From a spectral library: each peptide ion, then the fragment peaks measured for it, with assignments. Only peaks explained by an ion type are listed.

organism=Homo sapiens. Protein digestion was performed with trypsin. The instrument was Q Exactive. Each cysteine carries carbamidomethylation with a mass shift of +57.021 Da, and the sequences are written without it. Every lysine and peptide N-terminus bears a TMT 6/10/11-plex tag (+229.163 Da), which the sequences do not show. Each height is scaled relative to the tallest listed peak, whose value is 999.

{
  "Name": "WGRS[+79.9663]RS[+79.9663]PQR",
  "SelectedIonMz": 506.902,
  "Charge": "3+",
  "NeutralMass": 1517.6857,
  "data": [[112.087,759,"immonium R-NH3"],[157.108,142,"y(1)-H2O"],[158.092,198,"y(1)-NH3"],[175.119,999,"y(1)"],[230.170,981,"cleaved tag"],[315.189,278,"b(3)++"],[400.230,540,"y(3)"],[416.251,205,"b(1)"],[469.251,350,"y(4)-H3PO4"],[473.271,192,"b(2)"],[629.371,123,"b(3)"]]
}
Probability: 99%

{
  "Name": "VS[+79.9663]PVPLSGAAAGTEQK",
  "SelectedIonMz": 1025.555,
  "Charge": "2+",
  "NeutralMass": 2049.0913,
  "data": [[169.133,38,"internal PV-CO"],[183.149,27,"internal PL-CO"],[197.128,26,"internal PV"],[211.143,21,"internal PL"],[230.170,999,"cleaved tag"],[301.243,189,"a(1)"],[329.238,173,"b(1)"],[376.274,191,"y(1)"],[398.259,520,"b(2)-H3PO4"],[426.234,21,"internal PLSGA"],[487.307,39,"y(2)-NH3"],[495.312,175,"b(3)-H3PO4"],[496.238,26,"b(2)"],[497.271,44,"internal PLSGAA"],[504.334,135,"y(2)"],[594.380,131,"b(4)-H3PO4"],[633.374,111,"y(3)"],[664.362,63,"a(4)"],[692.357,42,"b(4)"],[791.443,109,"y(5)"],[862.475,75,"y(6)"],[891.543,29,"b(7)-H3PO4"],[933.519,53,"y(7)"],[948.573,23,"b(8)-H3PO4"],[1061.575,44,"y(9)"],[1148.609,47,"y(10)"],[1149.611,66,"y(10) M+1"],[1218.695,28,"b(12)-H3PO4"],[1261.702,24,"y(11)"],[1340.732,25,"y(12)-H2O"],[1341.732,37,"y(12)-NH3"],[1358.737,127,"y(12)"],[1359.747,180,"y(12) M+1"]]
}
Probability: 99%

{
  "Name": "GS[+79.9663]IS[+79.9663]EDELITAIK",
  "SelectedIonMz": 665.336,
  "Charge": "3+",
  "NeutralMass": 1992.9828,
  "data": [[230.170,692,"cleaved tag"],[356.212,270,"b(2)-H3PO4"],[376.275,999,"y(1)"],[469.297,402,"b(3)-H3PO4"],[489.358,763,"y(2)"],[560.397,451,"y(3)"],[636.293,125,"b(4)-H3PO4"],[661.444,986,"y(4)"],[765.334,148,"b(5)-H3PO4"],[880.356,246,"b(6)-H3PO4"],[1009.407,440,"b(7)-H3PO4"],[1107.384,177,"b(7)"]]
}
Probability: 99%

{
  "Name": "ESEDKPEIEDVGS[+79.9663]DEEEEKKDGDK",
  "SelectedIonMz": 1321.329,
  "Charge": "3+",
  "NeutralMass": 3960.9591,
  "data": [[230.170,999,"cleaved tag"],[331.218,78,"a(1)"],[359.212,84,"b(1)"],[376.275,512,"y(1)"],[446.244,38,"b(2)"],[455.318,27,"internal KP"],[548.324,278,"y(3)"],[575.288,56,"b(3)"],[637.338,57,"b(7)++"],[663.348,57,"y(4)"],[689.437,68,"y(6)++"],[690.313,390,"b(4)"],[753.963,37,"y(7)++"],[815.912,51,"b(10)++"],[947.521,49,"y(10)++"],[948.024,66,"y(10)++ M+1"],[1005.031,28,"y(11)++"],[1019.576,50,"a(5)"],[1047.569,155,"b(5)"],[1068.056,29,"y(13)-H3PO4++"],[1117.587,86,"y(14)-H3PO4++"],[1273.677,30,"b(7)"],[1630.813,74,"b(10)"],[1631.820,107,"b(10) M+1"],[1855.942,48,"b(13)-H3PO4"]]
}
Probability: 99%

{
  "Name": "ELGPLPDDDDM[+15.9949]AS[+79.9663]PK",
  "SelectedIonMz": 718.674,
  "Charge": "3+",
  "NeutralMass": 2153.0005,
  "data": [[155.081,59,"internal GP"],[185.091,87,"internal PD-CO"],[213.086,155,"internal PD"],[219.079,30,"internal M[+15.9949]A"],[230.169,540,"cleaved tag"],[231.060,50,"internal DD"],[237.167,55,"y(2)++"],[307.196,32,"y(4)-H3PO4++"],[328.113,158,"internal PDD"],[331.216,160,"a(1)"],[346.087,40,"internal DDD"],[359.211,534,"b(1)"],[376.274,503,"y(1)"],[443.139,187,"internal PDDD"],[444.300,115,"a(2)"],[472.295,344,"b(2)"],[473.327,959,"y(2)"],[529.317,999,"b(3)"],[542.348,193,"y(3)-H3PO4"],[558.166,236,"internal PDDDD"],[613.385,347,"y(4)-H3PO4"],[626.369,307,"b(4)"],[711.458,654,"a(5)"],[739.452,689,"b(5)"],[951.532,73,"b(7)"],[1066.561,39,"b(8)"],[1296.611,51,"b(10)"]]
}
Probability: 99%